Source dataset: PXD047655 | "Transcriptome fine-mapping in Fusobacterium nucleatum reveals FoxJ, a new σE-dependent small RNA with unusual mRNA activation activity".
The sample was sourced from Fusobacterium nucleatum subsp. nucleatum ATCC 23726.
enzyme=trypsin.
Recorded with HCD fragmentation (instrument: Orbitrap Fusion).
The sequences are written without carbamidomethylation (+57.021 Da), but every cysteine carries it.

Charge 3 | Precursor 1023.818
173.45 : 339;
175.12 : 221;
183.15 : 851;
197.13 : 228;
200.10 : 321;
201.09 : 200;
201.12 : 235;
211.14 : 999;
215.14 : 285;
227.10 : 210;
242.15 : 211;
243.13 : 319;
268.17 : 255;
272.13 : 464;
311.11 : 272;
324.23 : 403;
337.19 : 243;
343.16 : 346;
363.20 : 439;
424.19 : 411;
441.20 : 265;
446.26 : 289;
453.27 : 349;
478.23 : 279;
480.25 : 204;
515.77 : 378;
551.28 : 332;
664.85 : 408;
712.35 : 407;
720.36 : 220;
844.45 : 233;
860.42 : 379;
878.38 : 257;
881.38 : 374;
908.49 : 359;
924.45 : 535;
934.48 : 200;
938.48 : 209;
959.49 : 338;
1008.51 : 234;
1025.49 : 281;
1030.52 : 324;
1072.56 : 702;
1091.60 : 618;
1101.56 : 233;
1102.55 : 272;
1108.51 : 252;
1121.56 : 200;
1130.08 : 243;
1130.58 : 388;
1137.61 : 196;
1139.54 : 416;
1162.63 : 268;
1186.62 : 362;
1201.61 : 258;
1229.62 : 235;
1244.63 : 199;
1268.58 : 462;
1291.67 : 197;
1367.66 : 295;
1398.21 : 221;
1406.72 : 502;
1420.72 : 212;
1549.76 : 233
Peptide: M(+15.99)YLAGYYPGVTIEDIVENTGFEIDTSR [probable, 90%]
Formula: C137H205N31O47S
Theoretical neutral mass: 3068.4325 Da
Cleavages seen: 12 of 26
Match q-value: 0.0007
Protein match: Glutaconate CoA-transferase subunit B (gctB, D5RC24)
Taxon: Fusobacterium nucleatum
Observed mass: 3068.432 Da
Peak identities: y1 175.12, y3 363.20, y4 478.23, y6 720.36, y8 924.45, y9 1025.49, y10 1139.54, y11 1268.58, y12 1367.66, b2 311.11, b3 424.19, b7 878.38